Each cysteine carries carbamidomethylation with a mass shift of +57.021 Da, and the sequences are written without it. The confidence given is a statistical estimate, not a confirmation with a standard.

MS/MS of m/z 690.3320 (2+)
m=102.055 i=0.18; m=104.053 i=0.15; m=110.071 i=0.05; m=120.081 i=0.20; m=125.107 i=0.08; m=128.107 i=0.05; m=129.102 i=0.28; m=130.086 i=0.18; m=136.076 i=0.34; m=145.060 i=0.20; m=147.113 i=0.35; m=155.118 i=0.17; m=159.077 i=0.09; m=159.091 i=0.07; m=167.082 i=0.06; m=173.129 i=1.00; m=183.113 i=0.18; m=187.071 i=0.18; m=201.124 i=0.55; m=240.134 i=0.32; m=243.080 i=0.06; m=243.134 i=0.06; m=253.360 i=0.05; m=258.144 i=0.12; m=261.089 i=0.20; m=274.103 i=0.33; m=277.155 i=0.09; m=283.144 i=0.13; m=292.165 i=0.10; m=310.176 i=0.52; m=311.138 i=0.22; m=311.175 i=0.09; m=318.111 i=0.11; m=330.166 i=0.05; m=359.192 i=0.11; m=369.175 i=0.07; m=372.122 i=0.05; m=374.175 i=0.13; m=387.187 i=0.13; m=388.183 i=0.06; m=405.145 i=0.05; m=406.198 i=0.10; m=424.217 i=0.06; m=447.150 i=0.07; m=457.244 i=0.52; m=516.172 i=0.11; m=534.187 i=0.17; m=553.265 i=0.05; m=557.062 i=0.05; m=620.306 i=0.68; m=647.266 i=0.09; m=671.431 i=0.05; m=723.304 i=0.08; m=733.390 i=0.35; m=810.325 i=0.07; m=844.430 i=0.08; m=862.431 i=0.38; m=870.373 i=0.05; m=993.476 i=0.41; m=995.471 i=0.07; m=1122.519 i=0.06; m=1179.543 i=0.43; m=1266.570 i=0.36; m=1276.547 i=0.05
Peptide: LSGEMEIYFYK (prob. 0.99)
Molecular formula: C65H94N12O19S | Intensity explained: 87% | Observed mass: 1378.649 Da | Residues whose order the peaks leave open: none
Interpreted peaks: a2 173.129, y4 620.306, b2 201.124, y3 457.244, y2 310.176, y9 1179.543, y7 993.476, y6 862.431, y10 1266.570, y1 147.113, y5 733.390, Imm-Y 136.076, SGE internal 274.103, b3-H2O 240.134, y1-H2O 129.102, YF internal 311.138, EM internal 261.089, Imm-F 120.081, SG internal 145.060, GE internal 187.071, Imm-E 102.055, y1-NH3 130.086, b2-H2O 183.113, Imm-M 104.053, b4 387.187, YF-CO internal 283.144, MEI internal 374.175, b3 258.144, GEM internal 318.111, a4 359.192, EIY internal 406.198, y2-H2O 292.165, b6 647.266, GE-CO internal 159.077, IY internal 277.155, y6-H2O 844.430, b4-H2O 369.175, y8 1122.519, EI internal 243.134, EIY-H2O internal 388.183, EM-H2O internal 243.080, SGEM internal 405.145, EIYF internal 553.265

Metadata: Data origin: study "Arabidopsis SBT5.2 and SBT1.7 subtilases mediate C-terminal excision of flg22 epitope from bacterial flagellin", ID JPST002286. Sample conditions: organism: Arabidopsis thaliana; strain: Columbia; material: native 2D gel piece of submerged culture medium; genotype: wild type; medium: B5 liquid medium with 1% sucrose; extract: in-gel Lys-C/trypsin digest; in-gel activity: highest active spot. Protease: trypsin. Instrument: Q Exactive (fragmentation by HCD).